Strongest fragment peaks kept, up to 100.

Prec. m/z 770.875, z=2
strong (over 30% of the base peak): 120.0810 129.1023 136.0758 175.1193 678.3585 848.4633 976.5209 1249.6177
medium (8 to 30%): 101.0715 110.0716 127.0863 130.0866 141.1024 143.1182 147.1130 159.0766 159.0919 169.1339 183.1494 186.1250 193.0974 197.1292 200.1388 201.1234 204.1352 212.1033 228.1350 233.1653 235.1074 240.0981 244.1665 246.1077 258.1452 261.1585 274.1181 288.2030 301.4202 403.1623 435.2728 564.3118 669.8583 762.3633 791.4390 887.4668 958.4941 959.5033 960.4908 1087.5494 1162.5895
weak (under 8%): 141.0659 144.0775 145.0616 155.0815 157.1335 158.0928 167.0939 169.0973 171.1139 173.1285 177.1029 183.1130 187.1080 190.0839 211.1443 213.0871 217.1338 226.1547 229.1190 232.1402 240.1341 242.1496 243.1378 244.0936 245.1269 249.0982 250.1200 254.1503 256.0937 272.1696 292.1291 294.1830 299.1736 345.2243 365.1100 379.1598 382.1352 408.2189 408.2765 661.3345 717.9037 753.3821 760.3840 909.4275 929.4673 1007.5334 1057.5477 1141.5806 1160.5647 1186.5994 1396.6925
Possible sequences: {"GSFSE[+57.0215]QGINEFLR": "90%"}
Modified residues: carbamidomethylation on E5
Molecular formula: C67H101N19O23
Explained intensity: 52%
Bonds covered: 11 of 12
Order not shown by the fragments: G1-S2
Identified fragments:
imm. Q 101.0715
imm. F 120.0810
internal GI-CO 143.1182
b2 145.0616
y1-NH3 158.0928
internal GI 171.1139
y1 175.1193
internal IN-CO 200.1388
internal IN 228.1350
internal FL-CO 233.1653
internal SF 235.1074
internal NE 244.0936
internal FL 261.1585
b3-H2O 274.1181
y2 288.2030
b3 292.1291
internal QGI 299.1736
b4 379.1598
y3 435.2728
y4 564.3118
y5-NH3 661.3345
y5 678.3585
precursor-NH3++ 762.3633
y6 791.4390
y7 848.4633
y8-NH3 959.5033
y8 976.5209
y9 1162.5895
y10 1249.6177
y11 1396.6925

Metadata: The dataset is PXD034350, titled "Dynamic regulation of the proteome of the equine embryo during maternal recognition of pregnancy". Taxonomy: Equus caballus. enzyme=trypsin. Note that the data were acquired on Q Exactive HF with HCD fragmentation.